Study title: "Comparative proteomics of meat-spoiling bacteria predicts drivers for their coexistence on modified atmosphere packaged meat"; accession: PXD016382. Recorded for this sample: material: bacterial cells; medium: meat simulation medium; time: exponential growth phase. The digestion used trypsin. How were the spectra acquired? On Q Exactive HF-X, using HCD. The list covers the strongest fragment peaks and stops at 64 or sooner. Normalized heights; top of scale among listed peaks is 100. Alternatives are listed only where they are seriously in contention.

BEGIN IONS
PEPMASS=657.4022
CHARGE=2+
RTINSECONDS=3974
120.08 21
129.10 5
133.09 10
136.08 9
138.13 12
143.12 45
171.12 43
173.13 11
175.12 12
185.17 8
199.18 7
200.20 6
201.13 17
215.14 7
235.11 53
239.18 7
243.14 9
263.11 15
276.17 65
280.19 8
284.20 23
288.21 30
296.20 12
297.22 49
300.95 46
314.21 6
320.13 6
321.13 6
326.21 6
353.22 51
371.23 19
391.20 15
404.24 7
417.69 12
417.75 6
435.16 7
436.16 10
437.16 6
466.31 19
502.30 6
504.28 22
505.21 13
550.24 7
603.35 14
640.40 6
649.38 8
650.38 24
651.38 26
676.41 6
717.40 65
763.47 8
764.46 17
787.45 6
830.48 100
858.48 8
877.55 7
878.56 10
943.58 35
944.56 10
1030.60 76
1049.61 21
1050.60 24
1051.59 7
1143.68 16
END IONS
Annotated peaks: 143.12 = a2; 171.12 = b2; 173.13 = internal-LS-28; 175.12 = y1; 201.13 = internal-LS; 276.17 = y2; 284.20 = b3; 296.20 = internal-ILS-18; 314.21 = internal-ILS; 353.22 = b4-18; 371.23 = b4; 391.20 = y3; 466.31 = b5-18; 504.28 = y4; 603.35 = y5; 717.40 = y6; 830.48 = y7; 943.58 = y8; 1030.60 = y9; 1143.68 = y10
Suggested sequence: GILSILNVIDTR
Certainty: 0.99
Other possibilities: none
PTMs: none; Calculated mass: 1312.7715 Da; Error: +14.0 ppm; Cleavages seen: 10 of 11; Species: Leuconostoc gelidum; Observed mass: 1312.790 Da; Peptide ends: one end was not made by the enzyme; Order taken from the database: G1-I2